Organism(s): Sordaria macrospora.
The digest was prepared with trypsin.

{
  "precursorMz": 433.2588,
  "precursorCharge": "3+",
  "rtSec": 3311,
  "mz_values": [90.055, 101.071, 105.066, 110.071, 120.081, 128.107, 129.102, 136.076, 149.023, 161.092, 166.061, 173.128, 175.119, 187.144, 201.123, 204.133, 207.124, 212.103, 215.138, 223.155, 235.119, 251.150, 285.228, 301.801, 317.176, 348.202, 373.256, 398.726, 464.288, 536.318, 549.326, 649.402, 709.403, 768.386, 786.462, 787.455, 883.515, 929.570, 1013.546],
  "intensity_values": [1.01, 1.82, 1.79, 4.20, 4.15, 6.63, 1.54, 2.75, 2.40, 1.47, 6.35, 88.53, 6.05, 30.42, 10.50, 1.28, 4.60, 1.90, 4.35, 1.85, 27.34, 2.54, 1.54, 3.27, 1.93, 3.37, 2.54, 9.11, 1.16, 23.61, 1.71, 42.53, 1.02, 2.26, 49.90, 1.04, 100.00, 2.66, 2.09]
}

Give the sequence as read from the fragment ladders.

Neutral precursor mass: 1296.755 Da, from m/z 433.2588 at charge 3+.

Series: y; read from: C-terminus; start: water plus a proton (19.018):
y1 175.119: +156.101 = R
y3 373.256: +198.137 = possibly V + V
y4 536.318: +163.062 = Y
y5 649.402: +113.084 = L/I
y6 786.462: +137.060 = H
y7 883.515: +97.053 = P
From the last y ion up to MH+: 414.25 = an unread stretch

The steps fix <gap 414.25>PHLY<gap 198.137>R, where a mass stands for residues that they leave open. Any L could be I.

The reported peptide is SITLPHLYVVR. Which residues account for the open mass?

- SITL: calculated 414.248, observed 414.25
- VV: calculated 198.137, observed 198.137
Its calculated mass is 1296.755 Da, and the precursor gives 1296.755.

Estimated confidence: almost certain, 99%
Fragment assignments: 110.071 -> imm. H, 136.076 -> imm. Y, 173.128 -> a2, 175.119 -> y1, 187.144 -> IT-CO internal, 201.123 -> b2, 207.124 -> PH-CO internal, 215.138 -> IT internal, 223.155 -> HL-CO internal, 235.119 -> PH internal, 251.150 -> HL internal, 348.202 -> LPH internal, 373.256 -> y3, 536.318 -> y4, 549.326 -> y9^2, 649.402 -> y5, 709.403 -> PHLYVV internal, 786.462 -> y6, 883.515 -> y7